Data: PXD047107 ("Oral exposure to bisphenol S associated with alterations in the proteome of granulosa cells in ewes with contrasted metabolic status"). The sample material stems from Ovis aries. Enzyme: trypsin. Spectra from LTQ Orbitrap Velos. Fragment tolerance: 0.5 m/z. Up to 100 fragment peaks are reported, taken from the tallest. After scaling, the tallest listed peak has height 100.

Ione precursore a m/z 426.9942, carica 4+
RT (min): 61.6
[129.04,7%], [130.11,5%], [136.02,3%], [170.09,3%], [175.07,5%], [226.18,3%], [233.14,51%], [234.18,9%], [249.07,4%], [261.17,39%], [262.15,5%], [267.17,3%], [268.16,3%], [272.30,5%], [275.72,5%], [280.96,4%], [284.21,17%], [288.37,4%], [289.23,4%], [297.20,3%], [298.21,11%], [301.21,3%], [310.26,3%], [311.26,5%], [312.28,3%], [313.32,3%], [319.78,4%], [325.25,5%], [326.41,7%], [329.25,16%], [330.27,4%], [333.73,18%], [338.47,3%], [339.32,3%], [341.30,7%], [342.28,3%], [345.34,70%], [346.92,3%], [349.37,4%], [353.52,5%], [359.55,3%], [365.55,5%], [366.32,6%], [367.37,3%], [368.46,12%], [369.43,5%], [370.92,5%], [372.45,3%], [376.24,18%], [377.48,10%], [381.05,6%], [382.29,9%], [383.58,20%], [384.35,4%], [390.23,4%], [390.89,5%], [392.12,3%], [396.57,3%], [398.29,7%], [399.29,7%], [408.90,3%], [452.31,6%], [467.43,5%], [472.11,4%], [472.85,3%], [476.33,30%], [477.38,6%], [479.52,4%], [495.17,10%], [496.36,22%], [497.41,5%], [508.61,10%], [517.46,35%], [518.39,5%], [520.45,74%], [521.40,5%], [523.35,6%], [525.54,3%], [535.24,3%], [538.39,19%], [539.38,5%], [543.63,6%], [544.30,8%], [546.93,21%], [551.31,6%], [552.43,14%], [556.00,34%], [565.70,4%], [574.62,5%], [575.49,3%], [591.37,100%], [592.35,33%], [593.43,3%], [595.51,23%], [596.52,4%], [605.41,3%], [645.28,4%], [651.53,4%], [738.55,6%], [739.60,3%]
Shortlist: {"KPGVNVASDWIIHLR": "very strong"}
Theoretical neutral mass: 1703.9471 Da
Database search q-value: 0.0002
Source protein: Glucosidase II alpha subunit (GANAB, A0AC11C942)
Position in protein: 952-966
Matched peaks: y1 175.07; b2 226.18; b6(2+) 298.21; b7(2+) 333.73; b8-H2O(2+) 368.46; b4 382.29; b5 496.36; b5+i 497.41; y8(2+) 520.45; y4 538.39; y4+i 539.38; y9-H2O(2+) 546.93; y9(2+) 556.00; b6 595.51; b6+i 596.52; y5 651.53